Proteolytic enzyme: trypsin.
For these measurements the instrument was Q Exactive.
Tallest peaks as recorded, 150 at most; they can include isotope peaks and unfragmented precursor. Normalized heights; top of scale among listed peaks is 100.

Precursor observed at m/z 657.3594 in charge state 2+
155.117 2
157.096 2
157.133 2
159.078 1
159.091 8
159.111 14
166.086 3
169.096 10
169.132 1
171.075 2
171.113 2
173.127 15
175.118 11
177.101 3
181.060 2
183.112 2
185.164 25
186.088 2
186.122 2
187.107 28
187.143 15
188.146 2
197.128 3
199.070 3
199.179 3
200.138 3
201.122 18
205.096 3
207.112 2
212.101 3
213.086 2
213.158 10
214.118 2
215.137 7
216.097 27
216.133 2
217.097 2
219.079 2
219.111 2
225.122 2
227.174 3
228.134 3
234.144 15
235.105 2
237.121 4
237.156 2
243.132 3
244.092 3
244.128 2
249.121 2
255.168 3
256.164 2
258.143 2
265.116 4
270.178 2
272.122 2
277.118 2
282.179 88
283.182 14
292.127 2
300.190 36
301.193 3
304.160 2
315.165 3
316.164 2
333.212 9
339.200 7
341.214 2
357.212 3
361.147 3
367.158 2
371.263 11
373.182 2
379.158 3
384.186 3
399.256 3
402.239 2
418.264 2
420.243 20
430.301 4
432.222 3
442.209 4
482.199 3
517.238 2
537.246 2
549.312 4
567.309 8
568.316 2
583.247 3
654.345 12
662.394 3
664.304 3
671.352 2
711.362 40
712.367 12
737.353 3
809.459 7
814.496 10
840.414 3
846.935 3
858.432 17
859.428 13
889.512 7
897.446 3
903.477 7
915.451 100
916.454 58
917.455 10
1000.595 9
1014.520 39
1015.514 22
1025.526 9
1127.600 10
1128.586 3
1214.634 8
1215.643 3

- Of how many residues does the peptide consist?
  Number of residues: 13.

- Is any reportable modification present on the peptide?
  Modifications to report: none.

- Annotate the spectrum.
  157.096 [int. VG]; 159.111 [a2]; 169.096 [b2-H2O]; 173.127 [int. SL-CO]; 177.101 [int. GF-CO]; 183.112 [int. SL-H2O]; 185.164 [int. LV-CO]; 187.107 [b2]; 201.122 [int. SL]; 205.096 [int. GF]; 207.112 [int. SF-CO]; 213.158 [int. LV]; 216.133 [y2-H2O]; 217.097 [int. SF-H2O]; 234.144 [y2]; 235.105 [int. SF]; 270.178 [int. LVG]; 282.179 [b3-H2O]; 283.182 [b3-H2O M+1]; 292.127 [int. FGS]; 300.190 [b3]; 301.193 [b3 M+1]; 333.212 [y3]; 357.212 [int. SLVG]; 371.263 [a4]; 379.158 [int. GSFS]; 399.256 [b4]; 420.243 [y4]; 567.309 [y5]; 568.316 [y5 M+1]; 654.345 [y6]; 711.362 [y7]; 712.367 [y7 M+1]; 840.414 [y8-H2O]; 858.432 [y8]; 859.428 [y8 M+1]; 897.446 [y9-H2O]; 915.451 [y9]; 916.454 [y9 M+1]; 917.455 [y9 M+2]; 1014.520 [y10]; 1015.514 [y10 M+1]; 1127.600 [y11]; 1214.634 [y12]; 1215.643 [y12 M+1]

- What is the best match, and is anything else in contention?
  VSLVGFGSFSVSK (confidence 99%)